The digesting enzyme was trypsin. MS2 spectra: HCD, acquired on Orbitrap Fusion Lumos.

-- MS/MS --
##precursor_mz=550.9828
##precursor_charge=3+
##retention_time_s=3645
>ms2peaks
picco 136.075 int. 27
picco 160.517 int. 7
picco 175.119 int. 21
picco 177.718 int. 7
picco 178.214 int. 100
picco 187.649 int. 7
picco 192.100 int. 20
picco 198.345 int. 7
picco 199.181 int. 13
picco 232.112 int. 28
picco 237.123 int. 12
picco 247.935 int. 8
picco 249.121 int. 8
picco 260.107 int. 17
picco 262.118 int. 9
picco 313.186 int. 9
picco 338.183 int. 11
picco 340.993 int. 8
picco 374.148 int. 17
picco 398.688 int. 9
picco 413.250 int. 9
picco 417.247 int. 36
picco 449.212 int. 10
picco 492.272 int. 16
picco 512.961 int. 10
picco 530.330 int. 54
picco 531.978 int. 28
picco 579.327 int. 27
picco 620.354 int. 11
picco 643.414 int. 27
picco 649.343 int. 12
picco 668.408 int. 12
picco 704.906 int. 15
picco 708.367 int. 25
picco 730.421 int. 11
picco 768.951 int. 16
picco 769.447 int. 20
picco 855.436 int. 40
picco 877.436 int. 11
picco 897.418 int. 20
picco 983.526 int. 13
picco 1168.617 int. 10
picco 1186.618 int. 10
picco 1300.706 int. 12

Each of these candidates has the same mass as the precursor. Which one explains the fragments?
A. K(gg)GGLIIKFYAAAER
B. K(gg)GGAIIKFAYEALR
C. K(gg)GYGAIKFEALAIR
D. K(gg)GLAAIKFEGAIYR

Answer: D
Tally of matched b and y ions: 2 for A, 2 for B, 2 for C and 10 for D.

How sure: 0.99
Interpreted peaks:
136.075	Imm-Y
175.119	y1
313.186	GLAA internal
338.183	y2
413.250	b3
492.272	y8++
579.327	y5
668.408	b6
704.906	y13++
708.367	y6
855.436	y7
983.526	y8